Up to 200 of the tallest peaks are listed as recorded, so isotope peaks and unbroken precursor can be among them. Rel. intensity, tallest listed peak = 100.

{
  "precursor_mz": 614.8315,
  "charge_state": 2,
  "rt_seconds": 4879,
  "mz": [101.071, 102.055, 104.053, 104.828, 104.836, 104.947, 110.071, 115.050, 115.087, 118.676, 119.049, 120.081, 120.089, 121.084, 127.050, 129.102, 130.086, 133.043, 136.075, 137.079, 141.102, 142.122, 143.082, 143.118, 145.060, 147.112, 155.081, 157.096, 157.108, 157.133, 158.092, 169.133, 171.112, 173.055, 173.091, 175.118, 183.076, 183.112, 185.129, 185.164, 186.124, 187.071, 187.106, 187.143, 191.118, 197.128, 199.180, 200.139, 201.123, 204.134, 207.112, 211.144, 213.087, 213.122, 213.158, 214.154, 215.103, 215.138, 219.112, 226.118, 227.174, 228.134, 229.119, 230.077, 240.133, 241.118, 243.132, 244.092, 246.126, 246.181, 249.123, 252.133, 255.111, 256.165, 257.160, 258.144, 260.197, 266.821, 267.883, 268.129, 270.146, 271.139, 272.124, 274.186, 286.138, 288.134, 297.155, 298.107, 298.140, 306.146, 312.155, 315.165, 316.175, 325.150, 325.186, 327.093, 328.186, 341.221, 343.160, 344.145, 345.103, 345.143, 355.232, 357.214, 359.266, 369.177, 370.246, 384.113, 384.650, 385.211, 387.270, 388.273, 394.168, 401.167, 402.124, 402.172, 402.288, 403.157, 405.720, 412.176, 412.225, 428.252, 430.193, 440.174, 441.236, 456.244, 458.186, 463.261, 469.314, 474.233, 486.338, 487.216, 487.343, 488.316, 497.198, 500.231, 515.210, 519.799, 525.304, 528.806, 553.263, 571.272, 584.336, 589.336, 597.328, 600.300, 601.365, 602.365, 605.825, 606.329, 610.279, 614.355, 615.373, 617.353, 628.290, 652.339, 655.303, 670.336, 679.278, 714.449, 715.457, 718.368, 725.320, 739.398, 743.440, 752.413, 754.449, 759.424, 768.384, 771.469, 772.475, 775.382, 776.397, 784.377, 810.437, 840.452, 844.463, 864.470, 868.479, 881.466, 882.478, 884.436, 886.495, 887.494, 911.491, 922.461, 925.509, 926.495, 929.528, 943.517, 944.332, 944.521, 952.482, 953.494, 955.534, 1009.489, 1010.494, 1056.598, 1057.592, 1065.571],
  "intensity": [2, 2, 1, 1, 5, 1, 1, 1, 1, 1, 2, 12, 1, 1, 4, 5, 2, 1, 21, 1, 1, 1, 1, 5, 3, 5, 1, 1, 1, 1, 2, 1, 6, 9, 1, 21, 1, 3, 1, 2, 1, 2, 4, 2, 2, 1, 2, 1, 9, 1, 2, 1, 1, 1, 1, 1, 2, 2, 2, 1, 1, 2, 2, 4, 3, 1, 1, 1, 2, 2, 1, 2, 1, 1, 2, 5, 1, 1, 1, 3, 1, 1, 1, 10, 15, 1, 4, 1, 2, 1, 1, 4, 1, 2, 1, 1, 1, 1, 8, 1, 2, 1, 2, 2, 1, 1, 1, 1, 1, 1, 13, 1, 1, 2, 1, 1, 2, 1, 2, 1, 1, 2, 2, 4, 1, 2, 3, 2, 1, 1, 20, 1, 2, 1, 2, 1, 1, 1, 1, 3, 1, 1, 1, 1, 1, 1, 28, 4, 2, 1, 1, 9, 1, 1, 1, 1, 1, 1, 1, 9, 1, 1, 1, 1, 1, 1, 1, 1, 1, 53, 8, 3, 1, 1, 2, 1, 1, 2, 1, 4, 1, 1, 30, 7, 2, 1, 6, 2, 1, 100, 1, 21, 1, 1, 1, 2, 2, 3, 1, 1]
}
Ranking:
  GDIGDGLDVLVR (prob. 99%)
Chemical formula: C52H89N15O19
Precursor mass error: +2.1 ppm
Matched intensity: 66%
Bonds covered: 10 of 11
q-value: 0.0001
From protein: GTP cyclohydrolase II domain-containing protein (AXG93_2402s1330, A0A176VTD7)
Location: 378-389
Species: Marchantia polymorpha
Neutral mass: 1227.648 Da
Order not fixed by the main ion series: G1-D2
Labelled peaks: internal-IG-CO at 143.12, a2 at 145.06, y1-H2O at 157.11, y1-NH3 at 158.09, internal-IG at 171.11, b2 at 173.06, y1 at 175.12, internal-VL-CO at 185.16, internal-DV-CO at 187.11, internal-DI-CO at 201.12, internal-VL at 213.16, internal-DV at 215.10, internal-DI at 229.12, internal-GDG at 230.08, y2-NH3 at 257.16, a3 at 258.14, b3-H2O at 268.13, y2 at 274.19, b3 at 286.14, a4 at 315.17, b4-H2O at 325.15, internal-LDV at 328.19, b4 at 343.16, y3-NH3 at 370.25, y3 at 387.27, y3 M+1 at 388.27, internal-DIGD at 401.17, internal-DIGD M+1 at 402.17, a5 at 430.19, b5-H2O at 440.17, b5 at 458.19, y9-H2O²⁺ at 463.26, y4-NH3 at 469.31, y4 at 486.34, a6 at 487.22, y4 M+1 at 487.34, b6-H2O at 497.20, b6 at 515.21, y10-H2O²⁺ at 519.80, y10²⁺ at 528.81, y5-NH3 at 584.34, a7 at 600.30, y5 at 601.37, y5 M+1 at 602.37, precursor-H2O²⁺ at 605.83, precursor-H2O²⁺ M+1 at 606.33, b7-H2O at 610.28, b7 at 628.29, y6 at 714.45, y6 M+1 at 715.46, y7-NH3 at 754.45, y7 at 771.47, y7 M+1 at 772.48, y8-H2O at 868.48, y8 at 886.50, y8 M+1 at 887.49, y9-H2O at 925.51, y9-NH3 at 926.50, y9 at 943.52, y9 M+1 at 944.52, y10 at 1056.60, y10 M+1 at 1057.59

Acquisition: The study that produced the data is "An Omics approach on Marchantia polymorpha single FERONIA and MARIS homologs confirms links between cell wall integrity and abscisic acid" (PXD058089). Sample species: Marchantia polymorpha. Experimental condition: run type: fraction series; material: thallus with rhizoids; pooled conditions: Tak-1, Tak-2, Mpfer-1, Mpmri-1; extract: strong cation exchange fractionation; fraction: SCX fraction 6. Proteolysis: trypsin. Setup: Q Exactive Plus, HCD.